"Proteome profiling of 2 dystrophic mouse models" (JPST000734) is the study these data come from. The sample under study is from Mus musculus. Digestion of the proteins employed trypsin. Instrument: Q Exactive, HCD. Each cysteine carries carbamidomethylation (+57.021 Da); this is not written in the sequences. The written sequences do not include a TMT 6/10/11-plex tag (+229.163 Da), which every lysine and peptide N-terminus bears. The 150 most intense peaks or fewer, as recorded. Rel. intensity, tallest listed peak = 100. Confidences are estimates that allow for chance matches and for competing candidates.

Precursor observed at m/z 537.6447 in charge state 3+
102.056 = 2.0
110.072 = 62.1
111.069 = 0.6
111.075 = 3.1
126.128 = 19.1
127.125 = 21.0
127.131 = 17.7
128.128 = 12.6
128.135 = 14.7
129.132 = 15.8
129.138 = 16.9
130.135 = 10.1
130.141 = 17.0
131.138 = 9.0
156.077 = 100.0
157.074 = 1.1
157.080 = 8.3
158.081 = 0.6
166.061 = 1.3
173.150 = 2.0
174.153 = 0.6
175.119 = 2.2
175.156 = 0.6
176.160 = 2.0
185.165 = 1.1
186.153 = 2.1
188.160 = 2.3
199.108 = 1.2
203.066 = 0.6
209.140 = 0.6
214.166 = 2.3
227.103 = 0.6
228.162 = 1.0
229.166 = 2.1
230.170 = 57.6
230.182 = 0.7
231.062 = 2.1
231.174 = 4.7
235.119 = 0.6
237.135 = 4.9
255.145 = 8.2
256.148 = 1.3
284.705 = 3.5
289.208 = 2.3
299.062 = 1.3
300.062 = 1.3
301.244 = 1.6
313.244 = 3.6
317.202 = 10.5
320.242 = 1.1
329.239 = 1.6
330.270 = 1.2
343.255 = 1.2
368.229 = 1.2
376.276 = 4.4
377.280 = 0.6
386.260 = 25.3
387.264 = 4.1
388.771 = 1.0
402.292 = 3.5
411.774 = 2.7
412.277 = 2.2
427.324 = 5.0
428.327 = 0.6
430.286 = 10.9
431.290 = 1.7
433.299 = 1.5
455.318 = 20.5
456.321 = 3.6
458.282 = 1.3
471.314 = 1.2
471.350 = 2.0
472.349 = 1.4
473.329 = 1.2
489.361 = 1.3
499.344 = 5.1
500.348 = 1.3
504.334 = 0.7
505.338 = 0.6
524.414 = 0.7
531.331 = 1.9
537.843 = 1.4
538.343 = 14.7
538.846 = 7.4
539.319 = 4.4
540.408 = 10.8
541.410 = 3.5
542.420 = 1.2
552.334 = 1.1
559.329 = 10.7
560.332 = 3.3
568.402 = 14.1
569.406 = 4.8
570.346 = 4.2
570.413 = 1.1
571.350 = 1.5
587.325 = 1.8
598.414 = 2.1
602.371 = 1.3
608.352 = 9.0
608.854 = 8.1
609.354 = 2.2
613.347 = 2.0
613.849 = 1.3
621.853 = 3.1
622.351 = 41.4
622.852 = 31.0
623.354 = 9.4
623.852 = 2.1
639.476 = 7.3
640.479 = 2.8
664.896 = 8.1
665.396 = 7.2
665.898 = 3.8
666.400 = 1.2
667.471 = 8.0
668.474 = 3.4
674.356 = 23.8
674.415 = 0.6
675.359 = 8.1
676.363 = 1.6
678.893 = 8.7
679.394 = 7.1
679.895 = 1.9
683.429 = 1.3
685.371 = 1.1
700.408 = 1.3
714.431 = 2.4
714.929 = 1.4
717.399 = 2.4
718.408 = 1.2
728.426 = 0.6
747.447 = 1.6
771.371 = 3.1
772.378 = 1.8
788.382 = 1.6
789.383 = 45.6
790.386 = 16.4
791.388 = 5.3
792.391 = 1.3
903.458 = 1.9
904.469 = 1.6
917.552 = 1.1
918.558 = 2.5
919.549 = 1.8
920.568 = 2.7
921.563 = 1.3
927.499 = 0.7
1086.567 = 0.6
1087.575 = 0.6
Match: SLEDDPKLVH
How sure: almost certain, 99%
Mass error: +2.6 ppm; Share of listed intensity explained: 77%; Backbone bonds with an ion: 8 of 9; Protein's organism: Mus musculus; Precursor neutral mass: 1609.912 Da; Order not shown by the fragments: P6-K7
Assignments:
- 102.056: imm E
- 110.072: imm H
- 111.075: imm H iso1
- 126.128: tag reporter
- 127.125: tag reporter
- 127.131: tag reporter
- 128.128: tag reporter
- 128.135: tag reporter
- 129.132: tag reporter
- 129.138: tag reporter
- 130.135: tag reporter
- 130.141: tag reporter
- 131.138: tag reporter
- 156.077: y1
- 157.080: y1 iso1
- 203.066: internal DD-CO
- 230.170: intact tag
- 231.062: internal DD
- 231.174: intact tag iso1
- 237.135: y2-H2O
- 255.145: y2
- 256.148: y2 iso1
- 289.208: a1
- 317.202: b1
- 368.229: y3
- 402.292: a2
- 411.774: y5++
- 412.277: y5++ iso1
- 427.324: internal PK-CO
- 428.327: internal PK-CO iso1
- 430.286: b2
- 431.290: b2 iso1
- 455.318: internal PK
- 456.321: internal PK iso1
- 471.350: internal KL
- 531.331: a3
- 559.329: b3
- 560.332: b3 iso1
- 568.402: internal PKL
- 569.406: internal PKL iso1
- 570.346: internal DPK
- 570.413: internal PKL iso2
- 571.350: internal DPK iso1
- 613.347: b7-H2O++
- 613.849: b7-H2O++ iso1
- 622.351: b7++
- 622.852: b7++ iso1
- 623.354: b7++ iso2
- 623.852: b7++ iso3
- 667.471: internal PKLV
- 668.474: internal PKLV iso1
- 674.356: b4
- 675.359: b4 iso1
- 676.363: b4 iso2
- 678.893: b8++
- 679.394: b8++ iso1
- 679.895: b8++ iso2
- 683.429: internal DPKL
- 685.371: internal DDPK
- 728.426: b9++
- 771.371: b5-H2O
- 772.378: b5-H2O iso1
- 789.383: b5
- 790.386: b5 iso1
- 791.388: b5 iso2
- 792.391: b5 iso3
- 919.549: y6-H2O